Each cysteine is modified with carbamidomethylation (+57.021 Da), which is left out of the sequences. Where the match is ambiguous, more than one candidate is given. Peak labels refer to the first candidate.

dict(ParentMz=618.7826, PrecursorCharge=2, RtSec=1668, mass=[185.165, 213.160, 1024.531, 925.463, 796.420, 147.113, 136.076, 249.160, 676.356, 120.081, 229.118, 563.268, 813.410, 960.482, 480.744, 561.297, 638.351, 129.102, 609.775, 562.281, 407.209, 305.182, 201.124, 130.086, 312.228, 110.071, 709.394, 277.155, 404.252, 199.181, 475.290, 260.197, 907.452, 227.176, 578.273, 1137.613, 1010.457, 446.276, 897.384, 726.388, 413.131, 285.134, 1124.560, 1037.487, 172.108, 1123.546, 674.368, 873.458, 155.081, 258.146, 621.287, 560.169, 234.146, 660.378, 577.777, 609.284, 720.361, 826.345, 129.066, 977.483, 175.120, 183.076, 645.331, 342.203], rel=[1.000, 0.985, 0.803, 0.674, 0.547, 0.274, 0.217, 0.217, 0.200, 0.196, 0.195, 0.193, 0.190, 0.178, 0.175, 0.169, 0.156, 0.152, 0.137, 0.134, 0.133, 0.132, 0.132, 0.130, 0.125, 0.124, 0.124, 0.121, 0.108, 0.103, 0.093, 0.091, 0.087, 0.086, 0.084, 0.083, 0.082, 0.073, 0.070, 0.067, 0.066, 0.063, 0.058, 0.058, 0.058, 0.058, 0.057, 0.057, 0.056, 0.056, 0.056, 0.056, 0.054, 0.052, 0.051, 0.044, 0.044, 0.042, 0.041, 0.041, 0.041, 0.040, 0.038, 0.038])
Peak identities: 147.11 [y1], 129.10 [y1-H2O], 609.78 [p-H2O^2], 130.09 [y1-NH3], 260.20 [y2], 446.28 [y3], 413.13 [b4-NH3], 172.11 [a2], 560.17 [b5-NH3], 660.38 [y5], 183.08 [b2-NH3]
Putative peptide: QADDM(+15.99)VN(+0.98)WLK 0.90
Mods: oxidation on M5 and deamidation on N7
Molecular formula: C53H81N13O19S
Monoisotopic mass: 1235.5492 Da
Precursor mass error: +1.1 ppm
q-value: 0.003
Observed mass: 1235.551 Da
Order taken from the database: Q1-M5, V6-N7

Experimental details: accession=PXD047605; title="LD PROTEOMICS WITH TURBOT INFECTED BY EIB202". organism=Scophthalmus maximus. The sample: material: liver lipid droplets; time: 48 hours post-injection; treatment: PBS injection (control). Protein digestion was performed with trypsin. MS instrument: Q Exactive HF | fragmentation: HCD.